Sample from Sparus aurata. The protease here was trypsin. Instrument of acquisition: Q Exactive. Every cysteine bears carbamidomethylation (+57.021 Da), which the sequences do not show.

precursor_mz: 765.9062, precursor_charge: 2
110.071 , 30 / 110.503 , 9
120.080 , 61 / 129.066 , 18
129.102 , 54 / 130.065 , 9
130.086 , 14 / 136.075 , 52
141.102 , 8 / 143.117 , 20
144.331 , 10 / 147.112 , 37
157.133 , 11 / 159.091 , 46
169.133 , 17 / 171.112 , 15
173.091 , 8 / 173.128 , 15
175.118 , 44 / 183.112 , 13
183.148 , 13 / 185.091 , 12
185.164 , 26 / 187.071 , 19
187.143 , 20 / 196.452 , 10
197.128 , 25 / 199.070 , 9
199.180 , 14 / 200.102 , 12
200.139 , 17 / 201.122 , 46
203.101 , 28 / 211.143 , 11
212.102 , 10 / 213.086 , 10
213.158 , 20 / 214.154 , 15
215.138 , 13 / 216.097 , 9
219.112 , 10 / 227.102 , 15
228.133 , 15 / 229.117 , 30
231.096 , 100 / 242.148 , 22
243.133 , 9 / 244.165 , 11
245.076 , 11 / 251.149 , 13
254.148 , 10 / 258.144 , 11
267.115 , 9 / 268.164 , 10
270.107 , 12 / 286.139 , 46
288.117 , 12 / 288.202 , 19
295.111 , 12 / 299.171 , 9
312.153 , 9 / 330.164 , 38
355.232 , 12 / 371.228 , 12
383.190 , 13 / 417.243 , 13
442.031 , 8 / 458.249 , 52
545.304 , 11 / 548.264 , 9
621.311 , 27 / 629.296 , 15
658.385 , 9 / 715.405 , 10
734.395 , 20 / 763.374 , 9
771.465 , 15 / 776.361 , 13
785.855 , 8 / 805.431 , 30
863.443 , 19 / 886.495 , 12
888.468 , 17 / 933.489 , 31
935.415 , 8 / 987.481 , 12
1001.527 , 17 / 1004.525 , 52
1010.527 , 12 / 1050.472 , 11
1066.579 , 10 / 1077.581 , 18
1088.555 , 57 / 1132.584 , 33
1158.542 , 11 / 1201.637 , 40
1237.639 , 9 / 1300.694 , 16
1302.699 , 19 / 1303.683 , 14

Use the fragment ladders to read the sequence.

The uncharged mass of the precursor at m/z 765.9062 (2+) is 1529.798 Da.

Start at 19.018 (water plus a proton) and follow the y series from the C-terminus:
y1 175.118: +156.100 = R
y3 417.243: +242.125 = a gap consistent with E + L/I, or K + N
y4 545.304: +128.061 = Q
y5 658.385: +113.081 = L/I
y6 771.465: +113.080 = L/I
y7 886.495: +115.030 = D
y8 1001.527: +115.032 = D
y9 1088.555: +87.028 = S
y10 1201.637: +113.082 = L/I
y11 1300.694: +99.057 = V
From the last y ion to the whole peptide (MH+): 230.11 = a gap consistent with M + V

b series | from N-terminus | start H+ (1.007):
b2 231.096: +230.089 = a gap consistent with E + T
b3 330.164: +99.068 = V

That gives <gap 230.089>VLSDDLLQ<gap 242.125>R; these steps do not settle the rest. Mass does not tell L from I, so L stands for either.

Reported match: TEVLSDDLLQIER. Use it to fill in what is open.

230.089 = TE (calculated 230.090)
242.125 = IE (calculated 242.127)
Total: 1529.794 Da calculated, 1529.798 Da from the precursor.

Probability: 0.99
Identified fragments: 231.096 = b2 | 1088.555 = y9 | 175.118 = y1 | 1201.637 = y10 | 330.164 = b3 | 203.101 = a2 | 1001.527 = y8 | 1300.694 = y11 | 771.465 = y6 | 417.243 = y3 | 355.232 = internal LLQ | 886.495 = y7 | 545.304 = y4 | 213.086 = b2-18 | 312.153 = b3-18 | 658.385 = y5